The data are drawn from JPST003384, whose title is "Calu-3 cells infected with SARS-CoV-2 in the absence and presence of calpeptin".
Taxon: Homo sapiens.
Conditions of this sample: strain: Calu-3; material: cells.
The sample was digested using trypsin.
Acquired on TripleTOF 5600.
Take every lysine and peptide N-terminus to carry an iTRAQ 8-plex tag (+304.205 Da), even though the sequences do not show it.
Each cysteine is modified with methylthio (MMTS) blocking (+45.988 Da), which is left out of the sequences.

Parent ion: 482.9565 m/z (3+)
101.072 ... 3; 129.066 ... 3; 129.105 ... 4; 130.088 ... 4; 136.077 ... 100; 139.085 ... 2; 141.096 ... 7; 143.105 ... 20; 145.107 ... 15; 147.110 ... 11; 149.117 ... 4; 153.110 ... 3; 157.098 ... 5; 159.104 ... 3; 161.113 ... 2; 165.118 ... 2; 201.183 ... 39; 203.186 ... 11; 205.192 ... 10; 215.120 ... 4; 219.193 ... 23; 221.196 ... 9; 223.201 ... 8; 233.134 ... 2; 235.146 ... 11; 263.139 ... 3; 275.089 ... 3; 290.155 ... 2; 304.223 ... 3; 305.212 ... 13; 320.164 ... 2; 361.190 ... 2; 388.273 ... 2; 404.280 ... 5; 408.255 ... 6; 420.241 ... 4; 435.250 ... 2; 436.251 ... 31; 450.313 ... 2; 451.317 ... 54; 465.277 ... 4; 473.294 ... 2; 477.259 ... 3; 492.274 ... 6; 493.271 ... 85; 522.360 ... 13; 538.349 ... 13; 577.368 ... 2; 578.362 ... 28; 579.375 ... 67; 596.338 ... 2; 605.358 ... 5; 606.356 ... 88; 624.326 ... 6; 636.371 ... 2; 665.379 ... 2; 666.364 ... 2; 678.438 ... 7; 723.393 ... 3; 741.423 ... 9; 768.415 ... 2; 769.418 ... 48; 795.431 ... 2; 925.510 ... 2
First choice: MGIYVGAK (firm, 99%)
Modifications: only the fixed ones
Error: -3.4 ppm
Backbone bonds with an ion: 7 of 7
Measured neutral mass: 1445.848 Da
Fragment assignments: 129.066 is internal-GA; 136.077 is imm Y; 263.139 is internal-YV; 305.212 is intact tag; 408.255 is a1; 436.251 is b1; 451.317 is y1; 465.277 is a2; 493.271 is b2; 578.362 is a3; 579.375 is y3; 606.356 is b3; 678.438 is y4; 741.423 is a4; 769.418 is b4; 925.510 is b6